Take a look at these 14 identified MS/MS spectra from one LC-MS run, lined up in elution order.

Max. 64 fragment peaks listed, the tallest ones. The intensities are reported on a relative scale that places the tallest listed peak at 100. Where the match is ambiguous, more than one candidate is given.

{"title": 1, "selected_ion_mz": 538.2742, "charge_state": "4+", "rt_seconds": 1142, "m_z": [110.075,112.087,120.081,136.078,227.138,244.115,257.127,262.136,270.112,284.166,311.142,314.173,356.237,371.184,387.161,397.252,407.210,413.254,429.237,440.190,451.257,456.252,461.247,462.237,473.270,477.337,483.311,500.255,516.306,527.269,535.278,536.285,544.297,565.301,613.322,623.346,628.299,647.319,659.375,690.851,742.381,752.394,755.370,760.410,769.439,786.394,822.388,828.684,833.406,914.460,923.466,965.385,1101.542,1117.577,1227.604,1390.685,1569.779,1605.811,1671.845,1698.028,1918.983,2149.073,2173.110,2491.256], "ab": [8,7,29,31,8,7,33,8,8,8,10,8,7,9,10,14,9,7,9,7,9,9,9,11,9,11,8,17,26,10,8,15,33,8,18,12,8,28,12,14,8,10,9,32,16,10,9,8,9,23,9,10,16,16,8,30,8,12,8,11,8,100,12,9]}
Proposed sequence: RKMGAPESGLAEYLFDKHT
Confidence in the match: secure, 99%
Molecular formula: C95H148N26O29S | Error: +2.4 ppm | Protein: Ferritin heavy chain (FTH1, P02794)
Peak assignments: 110.075 imm(H), 112.087 imm(R-NH3), 120.081 imm(F), 136.078 imm(Y), 257.127 y2, 314.173 internal LAE, 462.237 y7 2+, 473.270 b4, 500.255 y4, 527.269 b5-NH3, 544.297 b5, 623.346 b6-H2O, 647.319 y5, 690.851 y12 2+, 742.381 y6-H2O, 752.394 b14 2+, 755.370 y13 2+, 760.410 y6, 914.460 b9, 923.466 y7, 1227.604 b12, 1390.685 b13

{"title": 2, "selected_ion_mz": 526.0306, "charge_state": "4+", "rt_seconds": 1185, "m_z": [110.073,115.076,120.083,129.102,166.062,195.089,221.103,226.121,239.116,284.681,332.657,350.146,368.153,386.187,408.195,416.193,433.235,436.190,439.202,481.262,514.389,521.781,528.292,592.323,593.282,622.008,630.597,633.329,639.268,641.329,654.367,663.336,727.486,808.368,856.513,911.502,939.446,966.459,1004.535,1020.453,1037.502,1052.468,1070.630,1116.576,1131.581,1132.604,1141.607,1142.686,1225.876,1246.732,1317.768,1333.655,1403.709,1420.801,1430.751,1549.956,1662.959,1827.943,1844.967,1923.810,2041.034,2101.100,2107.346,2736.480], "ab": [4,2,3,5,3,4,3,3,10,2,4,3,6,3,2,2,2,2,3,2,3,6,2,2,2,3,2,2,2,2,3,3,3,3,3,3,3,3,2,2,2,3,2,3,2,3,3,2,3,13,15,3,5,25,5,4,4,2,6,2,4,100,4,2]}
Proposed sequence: THEANKCASFRENVLRIL
Confidence in the match: probable, 90%
Molecular formula: C90H149N29O27S | Error: +1.6 ppm | Protein: Serotransferrin (TF, Q29443)
Peak assignments: 110.073 imm(H), 120.083 imm(F), 221.103 b2-H2O, 239.116 b2, 332.657 b6-NH3 2+, 350.146 b3-H2O, 368.153 b3, 439.202 b4, 521.781 parent-NH3 4+, 727.486 y6, 856.513 y7, 1142.686 y9-NH3, 1246.732 y10, 1317.768 y11, 1420.801 y12, 1844.967 y16-H2O, 2101.100 parent

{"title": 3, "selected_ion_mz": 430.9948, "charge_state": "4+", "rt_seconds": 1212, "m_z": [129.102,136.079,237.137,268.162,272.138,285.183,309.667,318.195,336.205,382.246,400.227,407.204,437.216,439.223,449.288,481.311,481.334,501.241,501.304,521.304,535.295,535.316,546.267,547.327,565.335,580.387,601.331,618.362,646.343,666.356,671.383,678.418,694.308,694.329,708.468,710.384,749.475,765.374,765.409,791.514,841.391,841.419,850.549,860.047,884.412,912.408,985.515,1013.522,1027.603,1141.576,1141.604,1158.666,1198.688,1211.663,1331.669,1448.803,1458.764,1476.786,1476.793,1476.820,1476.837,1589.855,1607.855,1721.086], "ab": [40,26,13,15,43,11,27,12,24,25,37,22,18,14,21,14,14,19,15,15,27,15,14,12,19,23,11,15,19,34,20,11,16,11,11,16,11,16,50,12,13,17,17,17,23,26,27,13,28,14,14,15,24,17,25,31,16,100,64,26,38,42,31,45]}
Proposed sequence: RDKYMFATKVVHLL
Confidence in the match: secure, 99%
Molecular formula: C80H129N21O19S | Error: +0.4 ppm | Protein: Sortilin-related receptor (SORL1, Q92673)
Peak assignments: 272.138 b2, 382.246 y3, 400.227 b3, 449.288 internal VVHL, 481.311 y4, 546.267 b4-NH3, 580.387 y5, 694.329 b5, 708.468 y6, 791.514 y7-H2O, 841.391 b6, 1141.576 b9, 1158.666 y10, 1458.764 b12-H2O, 1476.786 b12, 1589.855 b13

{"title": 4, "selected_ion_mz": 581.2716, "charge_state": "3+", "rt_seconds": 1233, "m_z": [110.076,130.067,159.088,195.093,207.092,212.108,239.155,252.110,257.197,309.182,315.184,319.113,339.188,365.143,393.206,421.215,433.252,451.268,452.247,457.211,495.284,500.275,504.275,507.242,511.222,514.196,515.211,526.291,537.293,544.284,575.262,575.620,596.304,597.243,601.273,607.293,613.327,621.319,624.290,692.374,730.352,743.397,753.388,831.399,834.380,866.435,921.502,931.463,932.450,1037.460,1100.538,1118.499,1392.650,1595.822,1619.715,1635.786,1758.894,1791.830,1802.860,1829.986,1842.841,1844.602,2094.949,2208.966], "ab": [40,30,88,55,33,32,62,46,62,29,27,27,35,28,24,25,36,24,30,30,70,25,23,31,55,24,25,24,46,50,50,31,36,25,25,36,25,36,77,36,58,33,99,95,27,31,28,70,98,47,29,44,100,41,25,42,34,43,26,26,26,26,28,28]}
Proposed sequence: HNMQIWTTGEYSFK
Confidence in the match: probable, 90%
Molecular formula: C79H112N20O23S | Error: -0.0 ppm | Protein: Endoglin (ENG, P17813)
Peak assignments: 252.110 b2, 365.143 b3-H2O, 511.222 b4, 544.284 y4, 596.304 a5, 624.290 b5, 730.352 y6, 831.399 y7, 932.450 y8, 1100.538 y9-H2O

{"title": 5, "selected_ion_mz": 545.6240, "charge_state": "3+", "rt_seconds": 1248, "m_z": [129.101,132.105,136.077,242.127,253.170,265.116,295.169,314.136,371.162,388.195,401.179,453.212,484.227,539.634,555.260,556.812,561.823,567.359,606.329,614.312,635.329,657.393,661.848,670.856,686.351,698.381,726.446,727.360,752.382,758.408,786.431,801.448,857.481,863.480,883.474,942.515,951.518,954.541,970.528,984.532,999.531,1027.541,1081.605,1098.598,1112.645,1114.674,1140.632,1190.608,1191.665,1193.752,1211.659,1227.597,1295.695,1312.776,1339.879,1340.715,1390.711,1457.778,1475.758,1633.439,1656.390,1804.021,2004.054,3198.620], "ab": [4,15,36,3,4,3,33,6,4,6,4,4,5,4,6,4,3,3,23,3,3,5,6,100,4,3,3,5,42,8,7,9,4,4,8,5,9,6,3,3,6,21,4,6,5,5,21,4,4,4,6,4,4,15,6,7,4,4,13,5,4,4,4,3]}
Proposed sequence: LRKMGAPESGLAEYL
Confidence in the match: secure, 99%
Molecular formula: C72H119N19O22S | Error: +0.2 ppm | Protein: Ferritin heavy chain (FTH1, P02794)
Peak assignments: 132.105 y1, 136.077 imm(Y), 253.170 b2-NH3, 295.169 y2, 314.136 internal PES, 539.634 parent-H2O 3+, 606.329 b12 2+, 657.393 b6, 661.848 b13-H2O 2+, 670.856 b13 2+, 752.382 y7, 883.474 b8, 970.528 b9, 1027.541 b10, 1140.632 b11, 1211.659 b12, 1340.715 b13

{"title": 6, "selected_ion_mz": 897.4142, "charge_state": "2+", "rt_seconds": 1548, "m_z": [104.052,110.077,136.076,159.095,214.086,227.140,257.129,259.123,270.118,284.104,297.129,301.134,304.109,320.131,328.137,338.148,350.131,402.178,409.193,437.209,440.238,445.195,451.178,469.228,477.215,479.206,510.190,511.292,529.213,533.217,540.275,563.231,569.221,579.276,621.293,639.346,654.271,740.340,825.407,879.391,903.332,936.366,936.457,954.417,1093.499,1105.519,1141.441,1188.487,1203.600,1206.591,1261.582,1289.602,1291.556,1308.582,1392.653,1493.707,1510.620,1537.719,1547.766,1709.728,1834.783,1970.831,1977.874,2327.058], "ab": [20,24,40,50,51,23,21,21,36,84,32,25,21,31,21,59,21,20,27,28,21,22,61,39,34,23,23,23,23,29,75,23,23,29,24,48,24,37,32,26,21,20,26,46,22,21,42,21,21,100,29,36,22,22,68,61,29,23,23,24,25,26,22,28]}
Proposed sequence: WNTGETYTCVVAHEAL
Confidence in the match: probable, 90%
Molecular formula: C79H116N20O26S | Error: +2.7 ppm | Protein: Immunoglobulin heavy constant mu (IGHM, P01871)
Peak assignments: 136.076 imm(Y), 284.104 b2-NH3, 301.134 b2, 338.148 internal AHE, 402.178 b3, 540.275 y5, 639.346 y6, 936.366 b8-NH3, 1105.519 y10, 1206.591 y11, 1308.582 b12-NH3, 1392.653 y13, 1493.707 y14

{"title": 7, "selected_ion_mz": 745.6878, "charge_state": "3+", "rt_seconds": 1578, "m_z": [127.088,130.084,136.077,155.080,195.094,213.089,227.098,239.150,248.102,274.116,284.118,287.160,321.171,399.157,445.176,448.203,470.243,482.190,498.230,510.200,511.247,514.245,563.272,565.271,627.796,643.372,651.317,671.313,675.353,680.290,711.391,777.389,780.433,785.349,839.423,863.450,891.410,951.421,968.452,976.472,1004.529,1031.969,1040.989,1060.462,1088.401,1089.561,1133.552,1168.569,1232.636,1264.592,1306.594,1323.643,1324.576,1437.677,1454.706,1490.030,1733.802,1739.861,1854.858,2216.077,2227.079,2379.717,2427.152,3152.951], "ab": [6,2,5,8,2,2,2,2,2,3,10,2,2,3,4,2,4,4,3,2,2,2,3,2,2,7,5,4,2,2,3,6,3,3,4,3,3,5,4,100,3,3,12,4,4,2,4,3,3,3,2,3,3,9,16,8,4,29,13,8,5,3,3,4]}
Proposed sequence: GPEPDWVLSEREQFNEFR
Confidence in the match: secure, 99%
Molecular formula: C100H143N27O32 | Error: +1.0 ppm | Protein: Reticulocalbin-1 (RCN1, Q15293)
Peak assignments: 127.088 a2, 155.080 b2, 213.089 internal PD, 563.272 y8 2+, 565.271 y4, 627.796 y9 2+, 651.317 y15 3+, 671.313 y10 2+, 777.389 y12 2+, 951.421 y7-H2O, 976.472 y15 2+, 1031.969 y16-H2O 2+, 1040.989 y16 2+, 1324.576 y10-NH3, 1437.677 y11-NH3, 1454.706 y11, 1739.861 y13, 1854.858 y14

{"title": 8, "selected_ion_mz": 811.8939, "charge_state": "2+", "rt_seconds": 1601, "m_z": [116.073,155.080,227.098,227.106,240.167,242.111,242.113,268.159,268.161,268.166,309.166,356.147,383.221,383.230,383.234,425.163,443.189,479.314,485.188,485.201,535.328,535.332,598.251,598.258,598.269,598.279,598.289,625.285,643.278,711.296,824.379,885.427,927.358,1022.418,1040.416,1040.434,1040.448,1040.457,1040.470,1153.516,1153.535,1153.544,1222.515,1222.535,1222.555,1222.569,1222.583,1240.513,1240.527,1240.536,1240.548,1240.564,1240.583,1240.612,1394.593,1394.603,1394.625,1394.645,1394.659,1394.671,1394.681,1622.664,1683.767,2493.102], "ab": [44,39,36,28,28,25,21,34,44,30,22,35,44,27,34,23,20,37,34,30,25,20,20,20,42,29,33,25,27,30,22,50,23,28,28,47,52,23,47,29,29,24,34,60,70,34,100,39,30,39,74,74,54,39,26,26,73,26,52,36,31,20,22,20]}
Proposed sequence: LPEEEPETDLSPGLP
Confidence in the match: probable, 90%
Molecular formula: C71H111N15O28 | Error: +0.6 ppm | Protein: Lymphotoxin-beta (LTB, Q06643)
Peak assignments: 268.166 y3-H2O, 383.230 y4, 598.269 b5, 824.379 b7, 1022.418 b9-H2O, 1040.448 b9, 1153.535 b10, 1222.555 b11-H2O, 1240.564 b11, 1394.625 b13

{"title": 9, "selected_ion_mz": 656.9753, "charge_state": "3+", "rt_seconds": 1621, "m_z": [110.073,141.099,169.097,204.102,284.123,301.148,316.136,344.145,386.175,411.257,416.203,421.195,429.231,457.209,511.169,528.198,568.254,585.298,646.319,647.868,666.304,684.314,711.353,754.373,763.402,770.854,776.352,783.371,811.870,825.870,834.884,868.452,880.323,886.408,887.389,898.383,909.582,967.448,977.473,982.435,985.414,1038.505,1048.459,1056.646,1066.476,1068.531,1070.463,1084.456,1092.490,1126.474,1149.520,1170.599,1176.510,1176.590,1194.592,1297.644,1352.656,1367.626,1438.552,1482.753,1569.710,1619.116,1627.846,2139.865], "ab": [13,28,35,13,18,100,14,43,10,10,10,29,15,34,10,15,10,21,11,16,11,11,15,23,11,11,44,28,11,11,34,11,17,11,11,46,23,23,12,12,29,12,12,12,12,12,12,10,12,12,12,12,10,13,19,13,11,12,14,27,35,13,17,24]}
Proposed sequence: LDDLQPWHSFGADSVPAN
Confidence in the match: probable, 90%
Molecular formula: C88H125N23O29 | Error: +1.4 ppm | Protein: Amyloid-beta precursor protein (APP, P05067)
Peak assignments: 110.073 imm(H), 284.123 y3-NH3, 301.148 y3, 344.145 b3, 421.195 internal PWH, 568.254 b5-NH3, 585.298 b5, 684.314 b12 2+, 776.352 b14-H2O 2+, 825.870 b15-H2O 2+, 834.884 b15 2+, 1084.456 y11-NH3, 1092.490 b9, 1367.626 b12, 1569.710 b14

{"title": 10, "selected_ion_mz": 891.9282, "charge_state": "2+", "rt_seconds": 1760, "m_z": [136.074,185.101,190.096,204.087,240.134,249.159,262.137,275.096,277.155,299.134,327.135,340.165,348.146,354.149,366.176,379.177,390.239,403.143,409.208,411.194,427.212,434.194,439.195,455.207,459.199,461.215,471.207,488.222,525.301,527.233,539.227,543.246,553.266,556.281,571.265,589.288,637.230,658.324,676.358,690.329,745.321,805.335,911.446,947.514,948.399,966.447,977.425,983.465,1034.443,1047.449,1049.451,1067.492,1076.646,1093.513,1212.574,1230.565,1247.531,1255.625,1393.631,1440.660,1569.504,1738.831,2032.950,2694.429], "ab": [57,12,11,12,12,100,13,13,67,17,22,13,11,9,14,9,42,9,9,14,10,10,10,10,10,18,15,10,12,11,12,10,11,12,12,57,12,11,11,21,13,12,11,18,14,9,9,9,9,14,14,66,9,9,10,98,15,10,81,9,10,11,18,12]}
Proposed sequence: YLLYYTEFTPTEKD
Confidence in the match: secure, 99%
Molecular formula: C85H119N15O27 | Error: +1.0 ppm | Protein: Beta-2-microglobulin (B2M, P61769)
Peak assignments: 136.074 imm(Y), 249.159 a2, 262.137 y2, 277.155 b2, 327.135 internal YY, 390.239 b3, 571.265 y5-H2O, 589.288 y5, 690.329 y6, 966.447 y8, 1067.492 y9, 1093.513 b8, 1230.565 y10, 1393.631 y11

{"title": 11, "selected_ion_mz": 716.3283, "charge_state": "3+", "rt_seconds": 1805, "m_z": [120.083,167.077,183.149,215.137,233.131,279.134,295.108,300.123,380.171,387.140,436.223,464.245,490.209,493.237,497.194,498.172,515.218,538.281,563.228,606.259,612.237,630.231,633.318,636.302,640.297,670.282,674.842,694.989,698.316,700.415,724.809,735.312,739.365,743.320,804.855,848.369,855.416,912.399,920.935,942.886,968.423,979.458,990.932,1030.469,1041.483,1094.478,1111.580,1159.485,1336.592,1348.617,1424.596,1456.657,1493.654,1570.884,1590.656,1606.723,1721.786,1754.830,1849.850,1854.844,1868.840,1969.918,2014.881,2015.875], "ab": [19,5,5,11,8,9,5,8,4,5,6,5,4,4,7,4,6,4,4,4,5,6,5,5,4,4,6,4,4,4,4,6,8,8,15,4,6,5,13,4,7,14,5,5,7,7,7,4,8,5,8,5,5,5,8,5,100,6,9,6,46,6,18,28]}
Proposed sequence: LPSDSQDLGQHGLEEDFM(+15.99)L
Confidence in the match: probable, 90%
Molecular formula: C91H139N23O35S | Error: +4.9 ppm | Protein: Serglycin (SRGN, P10124)
Peak assignments: 120.083 imm(F), 183.149 a2, 215.137 y2-CH4SO, 279.134 y2, 670.282 y5, 694.989 parent-CH4SO 3+, 743.320 b7, 912.399 y7, 1041.483 b10, 1606.723 b15, 1721.786 b16, 1868.840 b17, 2015.875 b18

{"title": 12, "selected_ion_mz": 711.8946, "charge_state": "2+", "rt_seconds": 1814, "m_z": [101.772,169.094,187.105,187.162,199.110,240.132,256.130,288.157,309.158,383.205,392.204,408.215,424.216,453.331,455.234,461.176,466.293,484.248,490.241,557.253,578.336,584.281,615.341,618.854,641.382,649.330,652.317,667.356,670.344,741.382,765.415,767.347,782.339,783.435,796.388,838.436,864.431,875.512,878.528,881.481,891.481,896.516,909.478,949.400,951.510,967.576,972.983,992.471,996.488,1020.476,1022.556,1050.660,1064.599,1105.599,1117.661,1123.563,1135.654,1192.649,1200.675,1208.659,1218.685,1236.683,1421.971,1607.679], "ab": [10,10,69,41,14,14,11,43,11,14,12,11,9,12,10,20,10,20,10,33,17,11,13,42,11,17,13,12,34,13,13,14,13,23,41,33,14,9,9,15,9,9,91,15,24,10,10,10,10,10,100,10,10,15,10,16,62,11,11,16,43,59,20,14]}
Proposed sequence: APAPASATEILLTPA
Confidence in the match: secure, 99%
Molecular formula: C64H107N15O21 | Error: -1.4 ppm | Protein: Integral membrane protein 2C (ITM2C, Q9NQX7)
Peak assignments: 169.094 b2, 187.105 y2, 199.110 internal TP, 240.132 b3, 256.130 internal PAS, 288.157 y3, 649.330 b8-H2O, 796.388 b9, 881.481 a10, 909.478 b10, 1022.556 b11, 1135.654 b12, 1218.685 b13-H2O, 1236.683 b13

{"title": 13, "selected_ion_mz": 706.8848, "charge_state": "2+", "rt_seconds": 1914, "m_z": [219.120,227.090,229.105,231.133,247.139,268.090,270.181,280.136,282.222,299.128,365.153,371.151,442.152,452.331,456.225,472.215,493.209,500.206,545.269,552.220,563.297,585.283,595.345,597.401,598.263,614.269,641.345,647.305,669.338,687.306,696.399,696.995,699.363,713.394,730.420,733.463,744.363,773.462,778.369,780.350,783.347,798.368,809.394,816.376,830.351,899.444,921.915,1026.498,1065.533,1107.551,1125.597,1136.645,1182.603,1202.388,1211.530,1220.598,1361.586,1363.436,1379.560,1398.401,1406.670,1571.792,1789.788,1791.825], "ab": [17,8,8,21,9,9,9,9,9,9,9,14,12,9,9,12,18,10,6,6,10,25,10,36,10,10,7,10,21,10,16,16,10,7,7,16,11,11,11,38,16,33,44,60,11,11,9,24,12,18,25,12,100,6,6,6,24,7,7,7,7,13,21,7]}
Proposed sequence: EPSSQSTVPIVGIV
Confidence in the match: probable, 90%
Molecular formula: C62H105N15O22 | Error: -0.6 ppm | Protein: HLA class I histocompatibility antigen, B alpha chain (HLA-B, P01889)
Peak assignments: 270.181 y3-H2O, 597.401 y6, 798.368 b8-H2O, 816.376 b8, 1026.498 b10, 1107.551 b11-H2O, 1125.597 b11, 1182.603 b12

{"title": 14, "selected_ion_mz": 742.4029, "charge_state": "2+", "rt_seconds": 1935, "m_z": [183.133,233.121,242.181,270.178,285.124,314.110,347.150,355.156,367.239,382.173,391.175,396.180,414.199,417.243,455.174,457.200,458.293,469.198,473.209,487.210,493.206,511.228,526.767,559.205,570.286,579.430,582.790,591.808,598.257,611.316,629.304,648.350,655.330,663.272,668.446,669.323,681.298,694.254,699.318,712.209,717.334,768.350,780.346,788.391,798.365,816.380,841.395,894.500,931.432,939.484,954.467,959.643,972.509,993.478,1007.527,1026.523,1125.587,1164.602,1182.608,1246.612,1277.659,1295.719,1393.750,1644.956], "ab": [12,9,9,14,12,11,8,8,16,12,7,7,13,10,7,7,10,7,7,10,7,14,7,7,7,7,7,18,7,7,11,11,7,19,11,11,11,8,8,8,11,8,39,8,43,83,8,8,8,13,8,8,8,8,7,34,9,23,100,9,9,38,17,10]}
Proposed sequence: EPSSQSTVPIVGIVA
Confidence in the match: probable, 90%
Molecular formula: C65H110N16O23 | Error: -1.2 ppm | Protein: HLA class I histocompatibility antigen, B alpha chain (HLA-B, P01889)
Peak assignments: 367.239 internal PIVG, 458.293 y5, 511.228 b5-H2O, 598.257 b6-H2O, 668.446 y7, 798.365 b8-H2O, 816.380 b8, 1026.523 b10, 1125.587 b11, 1164.602 b12-H2O, 1182.608 b12

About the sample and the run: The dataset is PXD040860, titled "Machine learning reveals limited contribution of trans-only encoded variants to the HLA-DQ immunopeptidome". Sample from Homo sapiens. No protease was used to prepare these peptides. The peptides were measured on TripleTOF 5600.